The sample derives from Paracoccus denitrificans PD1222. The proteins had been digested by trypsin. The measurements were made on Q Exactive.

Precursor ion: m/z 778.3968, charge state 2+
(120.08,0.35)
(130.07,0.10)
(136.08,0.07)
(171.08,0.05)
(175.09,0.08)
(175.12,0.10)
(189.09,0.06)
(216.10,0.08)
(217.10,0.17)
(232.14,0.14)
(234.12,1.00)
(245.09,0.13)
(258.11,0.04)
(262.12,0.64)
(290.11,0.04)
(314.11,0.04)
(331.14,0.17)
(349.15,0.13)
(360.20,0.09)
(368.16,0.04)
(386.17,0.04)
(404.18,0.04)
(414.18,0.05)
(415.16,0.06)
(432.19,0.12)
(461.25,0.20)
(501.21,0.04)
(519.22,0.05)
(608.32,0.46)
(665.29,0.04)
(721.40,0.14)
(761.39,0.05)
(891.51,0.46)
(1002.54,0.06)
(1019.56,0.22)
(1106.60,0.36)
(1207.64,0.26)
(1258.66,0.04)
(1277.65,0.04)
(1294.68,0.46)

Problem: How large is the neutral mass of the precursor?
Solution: The m/z less the proton mass (1.00728), all multiplied by 2, is 1554.779 Da.

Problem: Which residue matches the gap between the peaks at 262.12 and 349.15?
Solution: Spacing 87.03 -> serine (S), residue mass 87.03.

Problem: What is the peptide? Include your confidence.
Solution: NFSTSQIGIFTQGR
Conf.: confident, 99%

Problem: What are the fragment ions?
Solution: 120.08 immonium F, 171.08 int. ST-H2O, 175.12 y1, 189.09 int. ST, 216.10 int. SQ, 232.14 y2, 234.12 a2, 245.09 b2-NH3, 262.12 b2, 331.14 b3-H2O, 349.15 b3, 360.20 y3, 404.18 int. STSQ, 432.19 b4-H2O, 461.25 y4, 519.22 b5-H2O, 608.32 y5, 665.29 b6, 721.40 y6, 761.39 y7-NH3, 891.51 y8, 1002.54 y9-NH3, 1019.56 y9, 1106.60 y10, 1207.64 y11, 1277.65 y12-NH3, 1294.68 y12

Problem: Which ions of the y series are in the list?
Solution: y1, y2, y3, y4, y5, y6, y8, y9, y10, y11 and y12.

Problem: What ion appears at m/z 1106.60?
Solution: m/z 1106.60 is y10: the last 10 residues (SQIGIFTQGR), charge 1+.

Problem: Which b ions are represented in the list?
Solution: b2, b3 and b6.